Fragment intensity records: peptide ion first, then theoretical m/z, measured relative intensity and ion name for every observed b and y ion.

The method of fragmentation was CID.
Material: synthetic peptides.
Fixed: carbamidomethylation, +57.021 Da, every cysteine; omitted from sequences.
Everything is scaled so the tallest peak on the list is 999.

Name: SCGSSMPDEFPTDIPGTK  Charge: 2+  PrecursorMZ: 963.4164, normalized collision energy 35
305.1819 10 y3
402.2347 270 y4
515.3188 80 y5
610.1960 80 b6
630.3457 20 y6
658.8221 20 y12^2
724.3423 10 y13^2
731.3934 10 y7
822.2757 20 b8
828.4462 350 y8
839.8851 20 y16^2
919.9004 10 y17^2
951.3182 50 b9
975.5146 150 y9
1098.3867 130 b10
1104.5571 50 y10
1219.5841 20 y11
1296.4871 10 b12
1316.6368 999 y12
1411.5140 80 b13
1447.6774 80 y13
1524.5981 290 b14
1534.7094 40 y14
1621.7415 20 y15
1678.7629 20 y16
1779.7200 10 b17

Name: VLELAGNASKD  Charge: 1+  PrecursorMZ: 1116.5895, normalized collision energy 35
342.2024 90 b3
349.1718 70 y3
420.2089 90 y4
455.2864 100 b4
526.3235 240 b5
534.2518 340 y5
583.3450 120 b6
591.2733 929 y6
662.3104 729 y7
697.3879 260 b7
768.4250 909 b8
775.3945 999 y8
855.4570 370 b9
904.4371 529 y9
983.5520 400 b10
1017.5211 110 y10

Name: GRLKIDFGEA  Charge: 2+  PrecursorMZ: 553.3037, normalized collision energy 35
214.1299 50 b2
219.0975 30 y2
276.1190 50 y3
327.2139 40 b3
342.2136 20 b6^2
415.7478 160 b7^2
423.1874 160 y4
444.2585 80 b8^2
455.3089 170 b4
508.7798 999 b9^2
538.2144 40 y5
568.3929 190 b5
651.2985 30 y6
683.4199 589 b6
779.3934 20 y7
830.4883 170 b7
887.5098 110 b8
892.4775 50 y8